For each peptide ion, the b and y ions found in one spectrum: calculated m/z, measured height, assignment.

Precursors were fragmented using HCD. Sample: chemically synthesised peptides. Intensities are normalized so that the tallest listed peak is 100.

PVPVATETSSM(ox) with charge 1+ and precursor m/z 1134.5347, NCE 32
166.053 (17) y1
197.128 (100) b2
253.085 (24) y2
294.181 (26) b3
340.117 (20) y3
393.250 (26) b4
441.165 (22) y4
464.287 (22) b5
565.334 (16) b6
570.208 (5) y5
671.255 (11) y6
694.377 (15) b7
742.292 (10) y7
795.425 (9) b8
882.457 (4) b9
938.414 (47) y9
1037.482 (3) y10

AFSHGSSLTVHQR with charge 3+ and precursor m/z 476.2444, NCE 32
175.119 (18) y1
219.113 (16) b2
220.622 (44) y3++
270.156 (12) y4++
303.178 (31) y2
306.145 (3) b3
320.680 (12) y5++
377.222 (3) y6++
420.738 (3) y7++
440.236 (100) y3
443.204 (5) b4
444.714 (3) b9++
464.254 (5) y8++
492.765 (25) y9++
500.225 (4) b5
539.305 (55) y4
561.294 (31) y10++
604.810 (23) y11++
640.353 (54) y5
674.289 (18) b7
678.344 (4) y12++
753.437 (7) y6
787.373 (10) b8
840.469 (8) y7
888.421 (7) b9
927.501 (10) y8
984.522 (34) y9
987.489 (1) b10

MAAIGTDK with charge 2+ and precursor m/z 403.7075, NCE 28
147.113 (12) y1
203.085 (41) b2
262.140 (14) y2
274.122 (28) b3
363.187 (10) y3
420.209 (51) y4
533.293 (33) y5
604.330 (100) y6
675.367 (90) y7

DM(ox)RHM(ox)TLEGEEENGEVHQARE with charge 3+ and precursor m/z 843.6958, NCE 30
148.060 (6) y1
304.162 (17) y2
320.662 (41) y5++
352.136 (5) b5++
370.196 (24) y6++
375.199 (40) y3
402.660 (23) b6++
419.171 (6) b3
434.717 (7) y7++
459.202 (16) b7++
463.228 (40) y8++
503.257 (71) y4
520.249 (34) y9++
523.723 (34) b8++
552.234 (18) b9++
556.230 (12) b4
584.771 (42) y10++
616.755 (34) b10++
640.316 (100) y5
649.292 (50) y11++
681.277 (44) b11++
703.265 (6) b5
713.813 (38) y12++
739.385 (61) y6
742.324 (18) y13++
745.798 (28) b12++
802.819 (13) b13++
831.330 (11) b14++
868.427 (15) y7
895.851 (21) b15++
913.911 (14) y16++
917.397 (10) b7
925.449 (55) y8
945.386 (13) b16++
1013.915 (5) b17++
1039.492 (45) y9
1046.439 (16) b8
1077.944 (6) b18++
1168.534 (26) y10
1297.577 (14) y11
1426.619 (5) y12

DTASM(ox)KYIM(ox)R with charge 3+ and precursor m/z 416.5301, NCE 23
175.119 (1) y1
217.082 (16) b2
322.154 (3) y2
363.702 (1) y5++
435.238 (4) y3
437.220 (7) y6++
480.736 (40) y7++
516.254 (100) y8++
566.778 (5) y9++
598.302 (5) y4
726.397 (2) y5

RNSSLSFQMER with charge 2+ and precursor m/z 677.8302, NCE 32
175.119 (100) y1
558.299 (14) b5
645.331 (43) b6
792.400 (29) b7
797.361 (14) y6
920.458 (43) b8
1084.509 (29) y9
1180.542 (43) b10
1198.552 (43) y10

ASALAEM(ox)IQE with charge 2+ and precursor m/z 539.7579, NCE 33
148.060 (100) y1
159.076 (29) b2
230.114 (31) b3
276.119 (42) y2
343.198 (33) b4
414.235 (13) b5
536.238 (11) y4
543.277 (18) b6
690.313 (39) b7
803.397 (8) b8

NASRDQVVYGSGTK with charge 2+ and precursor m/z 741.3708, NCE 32
147.113 (37) y1
186.087 (9) b2
248.160 (32) y2
305.182 (35) y3
386.191 (6) b7++
392.214 (32) y4
429.220 (8) b4
435.725 (8) b8++
449.235 (66) y5
517.257 (2) b9++
544.247 (20) b5
545.767 (4) b10++
589.283 (3) b11++
612.299 (77) y6
648.831 (6) y12++
668.318 (4) b13++
672.306 (13) b6
684.349 (4) y13++
711.367 (29) y7
771.374 (44) b7
810.436 (9) y8
870.443 (100) b8
938.494 (12) y9
1033.506 (57) b9
1053.521 (10) y10
1090.528 (27) b10
1177.560 (20) b11
1234.581 (29) b12
1296.654 (3) y12
1335.629 (20) b13

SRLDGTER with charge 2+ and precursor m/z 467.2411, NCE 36
175.119 (100) y1
244.140 (17) b2
304.162 (5) y2
357.224 (5) b3
423.725 (2) y7++
462.231 (83) y4
472.251 (51) b4
529.273 (12) b5
577.258 (42) y5
630.321 (18) b6
690.342 (57) y6
759.363 (22) b7